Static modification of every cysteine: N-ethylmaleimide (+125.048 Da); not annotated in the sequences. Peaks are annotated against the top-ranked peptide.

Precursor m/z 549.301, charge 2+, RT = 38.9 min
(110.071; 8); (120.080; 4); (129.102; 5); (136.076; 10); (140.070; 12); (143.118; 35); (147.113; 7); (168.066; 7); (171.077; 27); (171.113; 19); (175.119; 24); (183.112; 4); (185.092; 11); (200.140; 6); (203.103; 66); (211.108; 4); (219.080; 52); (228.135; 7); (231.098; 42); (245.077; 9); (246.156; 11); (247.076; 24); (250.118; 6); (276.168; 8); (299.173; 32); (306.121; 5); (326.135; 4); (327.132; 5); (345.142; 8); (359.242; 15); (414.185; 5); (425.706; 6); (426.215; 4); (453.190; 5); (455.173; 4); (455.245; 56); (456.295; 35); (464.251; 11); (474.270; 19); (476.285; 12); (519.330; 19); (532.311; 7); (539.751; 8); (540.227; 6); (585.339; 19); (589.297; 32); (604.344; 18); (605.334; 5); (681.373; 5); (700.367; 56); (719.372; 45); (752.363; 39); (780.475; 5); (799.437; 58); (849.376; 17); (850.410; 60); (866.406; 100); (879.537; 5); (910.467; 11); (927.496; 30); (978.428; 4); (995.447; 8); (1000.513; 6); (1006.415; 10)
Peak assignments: 175.119 is y1 +R | 585.339 is y5 | 700.367 is y6 +D | 799.437 is y7 +V | 927.496 is y8 +Q | 464.251 is y8^2+ | 171.113 is b2 +VA | 299.173 is b3 +Q | 910.467 is y8-NH3 | 455.245 is y8-H2O^2+ | 143.118 is a2
Hits:
- VAQVDVPDVR (very strong, 99%)
Modifications: none
Molecular formula: C47H80N14O16
Calculated mass: 1096.5877 Da
Cleavages seen: 5 of 9
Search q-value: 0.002
From protein: RuvB-like helicase 2 (Rt10032_c02g1035, A0A511K9I9)
Protein positions: 415-424
Protein's organism: Rhodotorula toruloides
Order taken from the database: V1-A2, V6-V9

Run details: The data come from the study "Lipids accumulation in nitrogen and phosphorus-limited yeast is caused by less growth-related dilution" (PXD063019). The study's record names Yarrowia lipolytica and Rhodotorula toruloides. Sample conditions: strain: IFO0880; material: cells; method: label-free data-dependent acquisition, Orbitrap Fusion Lumos. Cleaved with trypsin. MS/MS fragmentation: HCD.